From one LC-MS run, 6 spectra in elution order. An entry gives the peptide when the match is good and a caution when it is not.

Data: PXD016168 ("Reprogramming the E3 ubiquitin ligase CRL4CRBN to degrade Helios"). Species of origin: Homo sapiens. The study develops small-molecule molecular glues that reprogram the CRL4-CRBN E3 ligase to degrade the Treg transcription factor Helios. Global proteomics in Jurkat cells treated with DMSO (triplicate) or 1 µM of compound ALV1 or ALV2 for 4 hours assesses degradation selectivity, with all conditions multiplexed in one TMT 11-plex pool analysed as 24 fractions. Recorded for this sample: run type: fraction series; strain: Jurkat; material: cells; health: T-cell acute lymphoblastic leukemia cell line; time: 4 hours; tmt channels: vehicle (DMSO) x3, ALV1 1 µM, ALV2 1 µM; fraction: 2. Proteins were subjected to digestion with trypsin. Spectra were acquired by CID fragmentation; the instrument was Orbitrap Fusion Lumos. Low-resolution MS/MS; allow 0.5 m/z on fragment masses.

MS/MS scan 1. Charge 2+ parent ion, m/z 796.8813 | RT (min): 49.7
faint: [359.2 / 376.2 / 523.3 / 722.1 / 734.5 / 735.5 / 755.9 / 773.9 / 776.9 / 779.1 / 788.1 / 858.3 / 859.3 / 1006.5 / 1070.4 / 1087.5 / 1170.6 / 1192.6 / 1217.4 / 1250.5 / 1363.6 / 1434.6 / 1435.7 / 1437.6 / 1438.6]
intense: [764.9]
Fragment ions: 376.2 y1 +K(+229.16), 523.3 y2 +F, 788.1 precursor-18^2
Best candidate: (+229.16)-EM(+15.99)GSC(+57.02)MEFK(+229.16) [likely]; alternatively (+229.16)-EMGSC(+57.02)M(+15.99)EFK(+229.16) [unlikely]

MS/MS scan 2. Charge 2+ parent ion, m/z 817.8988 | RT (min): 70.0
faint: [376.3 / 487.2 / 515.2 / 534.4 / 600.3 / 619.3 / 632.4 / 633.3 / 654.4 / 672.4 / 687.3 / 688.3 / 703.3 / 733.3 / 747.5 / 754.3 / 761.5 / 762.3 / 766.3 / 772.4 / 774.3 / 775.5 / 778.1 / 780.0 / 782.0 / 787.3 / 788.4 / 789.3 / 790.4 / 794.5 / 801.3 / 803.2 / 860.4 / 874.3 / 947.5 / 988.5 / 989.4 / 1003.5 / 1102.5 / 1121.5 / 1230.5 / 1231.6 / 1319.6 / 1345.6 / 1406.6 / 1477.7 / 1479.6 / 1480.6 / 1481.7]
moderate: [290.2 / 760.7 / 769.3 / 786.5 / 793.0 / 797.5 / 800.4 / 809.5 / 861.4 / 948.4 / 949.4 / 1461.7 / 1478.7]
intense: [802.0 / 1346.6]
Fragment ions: 290.2 y2 +DR, 534.4 y4 +ED, 775.5 y6 +QL, 874.3 y7 +V, 1003.5 y8 +E, 632.4 b3 +(+229.16)-SWE, 860.4 b5 +EV, 988.5 b6 +Q, 1230.5 b8 +LE, 1345.6 b9 +D, 733.3 a4, 633.3 b3 M+1
Best candidate: (+229.16)-SWEEVQLEDDR [probable]
Mods: a TMT 6/10/11-plex tag on the N-terminus; Calculated mass: 1633.7787 Da; Order taken from the database: S1-E3, D10-R11

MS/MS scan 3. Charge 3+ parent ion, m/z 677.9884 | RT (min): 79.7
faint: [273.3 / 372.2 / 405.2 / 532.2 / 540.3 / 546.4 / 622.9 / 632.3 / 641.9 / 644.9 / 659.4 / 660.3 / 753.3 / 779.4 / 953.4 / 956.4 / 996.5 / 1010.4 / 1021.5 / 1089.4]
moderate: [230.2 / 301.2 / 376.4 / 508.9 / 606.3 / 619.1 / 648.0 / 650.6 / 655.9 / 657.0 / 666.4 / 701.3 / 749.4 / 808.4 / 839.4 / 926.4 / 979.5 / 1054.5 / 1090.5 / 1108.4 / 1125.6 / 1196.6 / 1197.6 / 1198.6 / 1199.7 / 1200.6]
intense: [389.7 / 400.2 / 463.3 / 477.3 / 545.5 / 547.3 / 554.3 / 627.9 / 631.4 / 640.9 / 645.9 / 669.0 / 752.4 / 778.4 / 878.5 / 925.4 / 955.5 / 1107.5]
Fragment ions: 405.2 y3 +TER, 752.4 y6 +PSY, 839.4 y7 +S, 953.4 y8 +N, 477.3 y8^2, 1010.4 y9 +G, 1107.5 y10 +P, 554.3 y10^2, 627.9 y11^2 +F, 701.3 y12^2 +M(+15.99), 532.2 b3 +(+229.16)-MNG, 631.4 b4 +V, 778.4 b5 +M(+15.99), 925.4 b6 +F, 540.3 b8^2 +PG, 640.9 b10^2 +NS, 1090.5 y10-17, 632.3 b4 M+1, 753.3 y6 M+1, 926.4 b6 M+1, 1108.4 y10 M+1
Best candidate: (+229.16)-MNGVM(+15.99)FPGNSPSYTER [confident]
Mods: a TMT 6/10/11-plex tag on the N-terminus and oxidation on M5; Calculated mass: 2030.9393 Da; Order taken from the database: M1-G3, P11-Y13, T14-R16

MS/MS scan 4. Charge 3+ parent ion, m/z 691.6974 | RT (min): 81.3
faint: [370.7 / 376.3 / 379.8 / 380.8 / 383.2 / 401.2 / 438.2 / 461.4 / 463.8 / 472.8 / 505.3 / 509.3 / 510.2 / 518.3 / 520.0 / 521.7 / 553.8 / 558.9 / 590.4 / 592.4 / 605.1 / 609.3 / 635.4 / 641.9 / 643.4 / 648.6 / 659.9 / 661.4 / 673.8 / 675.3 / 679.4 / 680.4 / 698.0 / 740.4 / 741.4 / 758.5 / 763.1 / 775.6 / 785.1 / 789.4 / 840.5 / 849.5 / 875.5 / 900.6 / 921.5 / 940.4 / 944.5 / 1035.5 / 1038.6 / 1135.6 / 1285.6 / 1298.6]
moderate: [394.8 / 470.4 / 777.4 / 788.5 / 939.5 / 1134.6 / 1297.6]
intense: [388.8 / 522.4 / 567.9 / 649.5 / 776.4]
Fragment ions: 376.3 y1 +K(+229.16), 505.3 y2 +E, 592.4 y3 +S, 679.4 y4 +S, 776.4 y5 +P, 388.8 y5^2, 939.5 y6 +Y, 470.4 y6^2, 1038.6 y7 +V, 1285.6 y9 +SC(+57.02), 643.4 y9^2, 590.4 b3 +(+229.16)-NVM(+15.99), 788.5 b5 +VV, 394.8 b5^2, 875.5 b6 +S, 1035.5 b7 +C(+57.02), 518.3 b7^2, 1134.6 b8 +V, 567.9 b8^2, 1297.6 b9 +Y, 649.5 b9^2, 741.4 b11^2 +PS, 849.5 b13^2 +SE, 758.5 y5-18, 509.3 b7-18^2, 840.5 b13-18^2, 680.4 y4 M+1, 777.4 y5 M+1, 789.4 b5 M+1, 940.4 y6 M+1, 1135.6 b8 M+1, 1298.6 b9 M+1
Best candidate: (+229.16)-NVM(+15.99)VVSC(+57.02)VYPSSEK(+229.16) [confident]
Mods: a TMT 6/10/11-plex tag on the N-terminus, oxidation on M3, carbamidomethylation on C7 and a TMT 6/10/11-plex tag on K14; Calculated mass: 2072.0688 Da; Order taken from the database: N1-M3

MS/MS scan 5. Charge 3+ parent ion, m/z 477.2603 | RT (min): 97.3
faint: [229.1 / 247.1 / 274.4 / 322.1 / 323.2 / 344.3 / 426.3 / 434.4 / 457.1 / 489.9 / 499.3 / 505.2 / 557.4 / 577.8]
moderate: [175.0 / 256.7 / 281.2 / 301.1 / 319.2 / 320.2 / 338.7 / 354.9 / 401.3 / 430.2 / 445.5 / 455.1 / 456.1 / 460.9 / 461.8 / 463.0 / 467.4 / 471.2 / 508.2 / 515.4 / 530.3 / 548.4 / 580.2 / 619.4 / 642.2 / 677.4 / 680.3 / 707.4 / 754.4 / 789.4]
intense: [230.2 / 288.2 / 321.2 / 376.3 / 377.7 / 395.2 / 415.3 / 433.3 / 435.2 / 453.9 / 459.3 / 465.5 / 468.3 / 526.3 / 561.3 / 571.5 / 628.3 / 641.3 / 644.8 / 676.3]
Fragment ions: 175.0 y1 +R, 288.2 y2 +I, 401.3 y3 +L, 561.3 y4 +C(+57.02), 281.2 y4^2, 676.3 y5 +D, 338.7 y5^2, 789.4 y6 +L, 395.2 y6^2, 508.2 y8^2 +PE, 415.3 b2 +(+229.16)-NA, 641.3 b4 +PE, 754.4 b5 +L, 377.7 b5^2, 435.2 b6^2 +D, 515.4 b7^2 +C(+57.02), 628.3 b9^2 +LI, 426.3 b6-18^2, 471.2 precursor-18^3, 642.2 b4 M+1, 677.4 y5 M+1
Best candidate: (+229.16)-NAPELDC(+57.02)LIR [confident]
Mods: a TMT 6/10/11-plex tag on the N-terminus and carbamidomethylation on C7; Calculated mass: 1428.7598 Da; Order taken from the database: N1-A2, P3-E4

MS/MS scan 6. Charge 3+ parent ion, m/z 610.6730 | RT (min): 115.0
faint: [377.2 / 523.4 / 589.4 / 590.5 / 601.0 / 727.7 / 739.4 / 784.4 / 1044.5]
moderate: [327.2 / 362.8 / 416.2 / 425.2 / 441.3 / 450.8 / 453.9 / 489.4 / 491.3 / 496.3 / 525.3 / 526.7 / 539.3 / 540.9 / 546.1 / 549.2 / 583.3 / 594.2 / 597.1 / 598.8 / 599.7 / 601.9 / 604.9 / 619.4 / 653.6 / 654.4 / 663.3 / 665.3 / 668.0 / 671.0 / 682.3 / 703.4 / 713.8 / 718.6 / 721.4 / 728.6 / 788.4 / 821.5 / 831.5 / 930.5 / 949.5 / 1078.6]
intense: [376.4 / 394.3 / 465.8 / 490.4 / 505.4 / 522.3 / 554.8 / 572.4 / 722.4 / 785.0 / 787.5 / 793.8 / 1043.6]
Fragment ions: 425.2 y3 +YSR, 496.3 y4 +A, 722.4 y6 +LL, 821.5 y7 +V, 949.5 y8 +Q, 1078.6 y9 +E, 589.4 y10^2 +V, 653.6 y11^2 +Q, 525.3 b3 +(+229.16)-SAH, 327.2 b4^2 +Q, 441.3 b6^2 +VE, 505.4 b7^2 +Q, 554.8 b8^2 +V, 668.0 b10^2 +LL, 703.4 b11^2 +A, 785.0 b12^2 +Y, 604.9 precursor-18^3
Best candidate: (+229.16)-SAHQVEQVLLAYSR [confident]
Mods: a TMT 6/10/11-plex tag on the N-terminus; Calculated mass: 1828.9998 Da; Order taken from the database: S1-H3, S13-R14